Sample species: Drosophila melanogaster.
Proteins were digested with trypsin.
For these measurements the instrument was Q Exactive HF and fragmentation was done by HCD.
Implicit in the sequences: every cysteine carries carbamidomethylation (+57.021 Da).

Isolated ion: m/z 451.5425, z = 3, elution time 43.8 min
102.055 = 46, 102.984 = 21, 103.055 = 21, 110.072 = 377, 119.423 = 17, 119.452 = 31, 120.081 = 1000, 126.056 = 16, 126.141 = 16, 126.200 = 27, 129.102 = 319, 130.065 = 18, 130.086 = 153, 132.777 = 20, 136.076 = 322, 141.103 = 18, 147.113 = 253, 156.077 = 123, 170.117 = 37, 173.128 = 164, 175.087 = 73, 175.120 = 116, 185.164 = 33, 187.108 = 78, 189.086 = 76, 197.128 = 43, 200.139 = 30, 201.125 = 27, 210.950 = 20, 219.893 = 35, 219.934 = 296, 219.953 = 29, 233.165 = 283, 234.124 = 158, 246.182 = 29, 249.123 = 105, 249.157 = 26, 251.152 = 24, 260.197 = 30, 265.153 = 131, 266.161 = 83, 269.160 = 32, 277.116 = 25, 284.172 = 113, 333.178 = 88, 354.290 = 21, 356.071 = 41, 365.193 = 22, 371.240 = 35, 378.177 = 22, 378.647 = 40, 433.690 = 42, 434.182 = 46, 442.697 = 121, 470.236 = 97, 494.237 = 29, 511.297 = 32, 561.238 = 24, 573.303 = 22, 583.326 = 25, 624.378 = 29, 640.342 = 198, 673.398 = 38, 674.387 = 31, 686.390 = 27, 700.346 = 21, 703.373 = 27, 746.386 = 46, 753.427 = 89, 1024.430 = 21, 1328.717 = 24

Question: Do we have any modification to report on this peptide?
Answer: No.

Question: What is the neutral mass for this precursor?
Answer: Using (m/z − 1.00728) × 3, the mass is 1351.606 Da.

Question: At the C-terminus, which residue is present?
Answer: The residue is lysine (K).

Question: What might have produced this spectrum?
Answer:
#1 NFESEYIHGEK (secure, 98%)

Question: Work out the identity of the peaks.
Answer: 147.113 = y1, 333.178 = y3, 470.236 = y4, 583.326 = y5, 746.386 = y6, 129.102 = y1-H2O, 130.086 = y1-NH3, 234.124 = a2, 249.123 = internal FE-CO, 251.152 = internal IH, 277.116 = internal FE, 102.055 = E immonium, 110.072 = H immonium, 120.081 = F immonium, 136.076 = Y immonium

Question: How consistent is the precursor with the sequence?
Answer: The deviation from the calculated m/z of 451.5421 is +0.9 ppm.

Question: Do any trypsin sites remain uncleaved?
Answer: No missed sites.